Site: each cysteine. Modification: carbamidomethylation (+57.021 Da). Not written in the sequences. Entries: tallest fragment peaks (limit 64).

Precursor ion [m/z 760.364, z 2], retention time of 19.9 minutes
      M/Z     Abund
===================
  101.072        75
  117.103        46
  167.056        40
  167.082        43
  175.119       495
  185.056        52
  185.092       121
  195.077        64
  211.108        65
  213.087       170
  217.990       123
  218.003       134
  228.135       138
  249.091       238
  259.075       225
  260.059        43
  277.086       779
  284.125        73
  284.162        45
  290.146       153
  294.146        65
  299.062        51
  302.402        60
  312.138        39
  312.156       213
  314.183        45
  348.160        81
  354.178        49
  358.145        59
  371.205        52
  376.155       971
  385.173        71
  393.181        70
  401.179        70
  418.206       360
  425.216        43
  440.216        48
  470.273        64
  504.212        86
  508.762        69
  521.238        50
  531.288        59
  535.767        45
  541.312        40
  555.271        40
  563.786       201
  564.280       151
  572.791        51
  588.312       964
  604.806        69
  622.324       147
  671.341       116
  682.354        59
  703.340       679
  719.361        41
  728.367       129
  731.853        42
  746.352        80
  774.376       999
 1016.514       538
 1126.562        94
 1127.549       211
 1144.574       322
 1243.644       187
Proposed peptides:
1) M(ox)EVQK(gg)ADGIQDR - 99%
Calculated monoisotopic mass: 1518.7097 Da | Explained intensity: 85% | Bonds covered: 10 of 11 | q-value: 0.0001 | Protein: Isoform 2 of Sorting nexin-18 (SNX18, Q96RF0-2) | Residues: 558-569 | Species: Homo sapiens | Order not fixed by the main ion series: M1-E2
Interpreted peaks: 175.119 y(1); 290.146 y(2); 418.206 y(3); 531.288 y(4); 588.312 y(5); 703.340 y(6); 774.376 y(7); 1016.514 y(8); 508.762 y(8)^2+; 1144.574 y(9); 572.791 y(9)^2+; 1243.644 y(10); 622.324 y(10)^2+; 277.086 b(2); 376.155 b(3); 504.212 b(4); 746.352 b(5); 401.179 y(3)-17; 1126.562 y(9)-18; 1127.549 y(9)-17; 563.786 y(9)-18^2+; 564.280 y(9)-17^2+; 213.087 b(2)-64; 259.075 b(2)-18; 312.156 b(3)-64; 358.145 b(3)-18; 440.216 b(4)-64; 682.354 b(5)-64; 249.091 a(2); 348.160 a(3); 728.367 parent-64^2+; 228.135 internal VQ; 314.183 internal K(gg)A; 371.205 internal QK(gg); 470.273 internal VQK(gg); 541.312 internal VQK(gg)A; 101.072 imm. Q

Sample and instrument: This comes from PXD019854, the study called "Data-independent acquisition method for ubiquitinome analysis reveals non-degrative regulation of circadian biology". The specimen is from Homo sapiens. The sample was digested using trypsin. Instrument: Q Exactive, HCD.